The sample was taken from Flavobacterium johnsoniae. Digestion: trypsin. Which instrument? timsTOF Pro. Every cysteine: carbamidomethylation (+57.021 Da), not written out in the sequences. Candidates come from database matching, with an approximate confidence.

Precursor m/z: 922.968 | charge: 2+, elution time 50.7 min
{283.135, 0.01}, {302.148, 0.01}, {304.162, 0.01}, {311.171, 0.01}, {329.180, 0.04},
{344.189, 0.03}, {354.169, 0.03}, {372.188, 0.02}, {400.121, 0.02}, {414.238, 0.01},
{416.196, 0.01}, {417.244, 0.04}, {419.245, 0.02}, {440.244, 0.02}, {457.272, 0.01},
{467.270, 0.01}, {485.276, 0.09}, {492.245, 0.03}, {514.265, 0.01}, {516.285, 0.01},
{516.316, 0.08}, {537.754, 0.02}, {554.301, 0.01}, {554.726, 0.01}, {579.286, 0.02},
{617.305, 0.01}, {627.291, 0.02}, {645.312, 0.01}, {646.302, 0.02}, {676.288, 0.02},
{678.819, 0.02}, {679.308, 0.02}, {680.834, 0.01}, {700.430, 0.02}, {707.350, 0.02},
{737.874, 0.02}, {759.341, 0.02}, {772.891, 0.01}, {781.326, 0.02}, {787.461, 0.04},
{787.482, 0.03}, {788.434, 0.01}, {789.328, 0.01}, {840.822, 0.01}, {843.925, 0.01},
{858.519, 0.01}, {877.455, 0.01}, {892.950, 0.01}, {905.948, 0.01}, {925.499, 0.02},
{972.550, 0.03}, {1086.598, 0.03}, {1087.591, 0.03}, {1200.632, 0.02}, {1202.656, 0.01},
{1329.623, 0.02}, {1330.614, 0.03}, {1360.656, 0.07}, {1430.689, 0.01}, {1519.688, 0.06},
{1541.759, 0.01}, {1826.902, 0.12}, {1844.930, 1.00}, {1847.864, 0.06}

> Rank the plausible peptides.
TGAAAICNGGGGASAIVIER
Estimated confidence: near certain

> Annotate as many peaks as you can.
y2 at 304.16; y3 at 417.24; y4 at 516.32; y6 at 700.43; y7 at 787.46; y8 at 858.52; y10 at 972.55; y12 at 1086.60; y13 at 1200.63; y14 at 1360.66; y14^2 at 680.83; y16^2 at 772.89; y18^2 at 843.93; b5 at 372.19; b6 at 485.28; b7 at 645.31; b8 at 759.34; b16 at 1329.62; b18 at 1541.76; b4-H2O at 283.14; b6-H2O at 467.27; b7-H2O at 627.29; a7 at 617.31; precursor at 1844.93; int. AAIC at 416.20

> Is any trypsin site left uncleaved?
None were missed.

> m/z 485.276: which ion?
The signal at m/z 485.276 is annotated b6: the first 6 residues (TGAAAI), charge 1+.

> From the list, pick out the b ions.
b5, b6, b7, b8, b16 and b18.

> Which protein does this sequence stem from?
acetyl-CoA C-acetyltransferase (BKM63_22260, A0A1J7CIY0), residues 372 to 391 (not unique: other genes encoding it, 1).